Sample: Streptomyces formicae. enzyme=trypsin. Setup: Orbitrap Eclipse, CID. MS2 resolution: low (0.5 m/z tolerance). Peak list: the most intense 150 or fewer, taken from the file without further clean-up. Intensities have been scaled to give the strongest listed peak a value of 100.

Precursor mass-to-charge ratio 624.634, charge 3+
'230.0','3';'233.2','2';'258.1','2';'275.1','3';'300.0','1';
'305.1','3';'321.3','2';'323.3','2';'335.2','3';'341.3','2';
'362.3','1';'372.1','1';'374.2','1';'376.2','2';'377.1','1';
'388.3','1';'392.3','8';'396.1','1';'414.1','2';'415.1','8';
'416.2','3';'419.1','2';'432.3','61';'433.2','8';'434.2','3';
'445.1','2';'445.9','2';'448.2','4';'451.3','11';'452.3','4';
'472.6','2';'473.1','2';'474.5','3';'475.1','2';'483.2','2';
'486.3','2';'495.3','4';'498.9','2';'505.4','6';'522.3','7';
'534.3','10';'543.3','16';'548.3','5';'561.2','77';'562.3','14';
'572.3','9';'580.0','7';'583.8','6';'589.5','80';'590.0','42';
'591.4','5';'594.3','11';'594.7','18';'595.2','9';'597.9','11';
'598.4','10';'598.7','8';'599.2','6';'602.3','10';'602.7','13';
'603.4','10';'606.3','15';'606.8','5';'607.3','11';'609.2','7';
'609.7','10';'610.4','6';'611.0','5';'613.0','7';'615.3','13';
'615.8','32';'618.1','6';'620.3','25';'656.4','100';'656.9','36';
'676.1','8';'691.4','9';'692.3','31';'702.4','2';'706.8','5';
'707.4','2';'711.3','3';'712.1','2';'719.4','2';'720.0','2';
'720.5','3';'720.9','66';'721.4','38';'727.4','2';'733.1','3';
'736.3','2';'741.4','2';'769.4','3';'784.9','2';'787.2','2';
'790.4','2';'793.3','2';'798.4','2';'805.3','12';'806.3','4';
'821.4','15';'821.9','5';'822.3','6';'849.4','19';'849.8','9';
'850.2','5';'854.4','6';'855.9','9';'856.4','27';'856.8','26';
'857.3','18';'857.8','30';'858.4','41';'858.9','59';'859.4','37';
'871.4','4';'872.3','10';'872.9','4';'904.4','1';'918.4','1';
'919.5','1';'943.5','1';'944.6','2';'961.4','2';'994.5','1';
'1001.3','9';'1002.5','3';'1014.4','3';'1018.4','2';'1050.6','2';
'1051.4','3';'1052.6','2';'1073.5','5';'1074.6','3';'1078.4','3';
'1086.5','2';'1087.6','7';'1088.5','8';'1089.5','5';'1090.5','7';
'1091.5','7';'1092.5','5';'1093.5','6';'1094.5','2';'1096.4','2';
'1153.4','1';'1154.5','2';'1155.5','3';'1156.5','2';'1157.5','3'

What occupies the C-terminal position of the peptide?
The residue is arginine (R).

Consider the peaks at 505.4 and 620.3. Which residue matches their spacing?
gap=114.9; residue=aspartate (D); residue mass=115.0

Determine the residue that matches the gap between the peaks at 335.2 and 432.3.
The peaks are 97.1 apart, matching proline (P) with residue mass 97.1.

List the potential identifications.
(+304.21)-SLDAYGREDEPC(+57.02)R (0.99)

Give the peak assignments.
[(656.4, "b9^2"), (561.2, "y4"), (720.9, "b10^2"), (432.3, "y3"), (590.0, "b8-H2O^2"), (620.3, "b3"), (849.4, "b12^2"), (543.3, "y4-H2O"), (562.3, "y4 iso1"), (805.3, "y6"), (534.3, "b7^2"), (602.3, "b3-H2O"), (691.4, "b4"), (433.2, "y3 iso1"), (392.3, "b1"), (854.4, "b5"), (505.4, "b2"), (591.4, "y9^2"), (806.3, "y6 iso1"), (335.2, "y2")]

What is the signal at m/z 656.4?
m/z 656.4 = b9^2; the first 9 residues (SLDAYGRED), charge 2+.